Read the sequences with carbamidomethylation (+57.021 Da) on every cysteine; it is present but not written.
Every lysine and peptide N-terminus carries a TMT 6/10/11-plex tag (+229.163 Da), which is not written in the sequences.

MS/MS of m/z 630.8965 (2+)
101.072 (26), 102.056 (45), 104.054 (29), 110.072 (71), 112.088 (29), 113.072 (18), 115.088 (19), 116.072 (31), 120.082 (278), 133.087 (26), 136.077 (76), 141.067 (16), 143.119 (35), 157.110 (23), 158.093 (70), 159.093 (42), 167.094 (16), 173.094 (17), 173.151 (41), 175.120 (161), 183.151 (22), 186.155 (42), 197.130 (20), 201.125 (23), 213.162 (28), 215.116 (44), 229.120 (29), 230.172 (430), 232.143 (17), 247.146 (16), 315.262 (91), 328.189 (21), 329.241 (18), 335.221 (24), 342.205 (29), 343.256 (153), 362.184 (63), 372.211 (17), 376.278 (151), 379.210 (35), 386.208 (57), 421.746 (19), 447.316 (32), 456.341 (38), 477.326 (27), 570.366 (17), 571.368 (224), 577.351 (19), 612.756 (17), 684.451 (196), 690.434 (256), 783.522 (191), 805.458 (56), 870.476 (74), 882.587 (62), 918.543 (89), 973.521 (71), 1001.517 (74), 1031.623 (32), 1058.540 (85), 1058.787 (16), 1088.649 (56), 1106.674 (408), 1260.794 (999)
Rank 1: LLDLVVFGR
Match confidence: secure, 99%
Modified residues: only the fixed ones | Chemical formula: C57[13C]4H102N13[15N]O14 | Mass error: -1.6 ppm | Explained intensity: 65% | Bond coverage: 8 of 8 | Protein: Succinate dehydrogenase flavoprotein subunit (sdhA, Q0K8F9) | Protein's organism: Cupriavidus necator | Specificity: one end was not made by the enzyme | Residues whose order the peaks leave open: none
Assignments:
112.088  R-NH3 immonium
120.082  F immonium
157.110  y1-H2O
158.093  y1-NH3
175.120  y1
215.116  y2-NH3
230.172  whole tag
232.143  y2
315.262  a1
328.189  int. DLV
342.205  int. LDL
343.256  b1
362.184  y3-NH3
379.210  y3
456.341  b2
571.368  b3
577.351  y5
684.451  b4
690.434  y6
783.522  b5
805.458  y7
882.587  b6
918.543  y8
1260.794  prec

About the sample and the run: Sample from Cupriavidus necator H16. Recorded for this sample: strain: H16; material: cells. Protein digestion was performed with trypsin. The peptides were measured on Q Exactive. Fragment m/z values are singly charged equivalents where a charge could be assigned, and as recorded otherwise.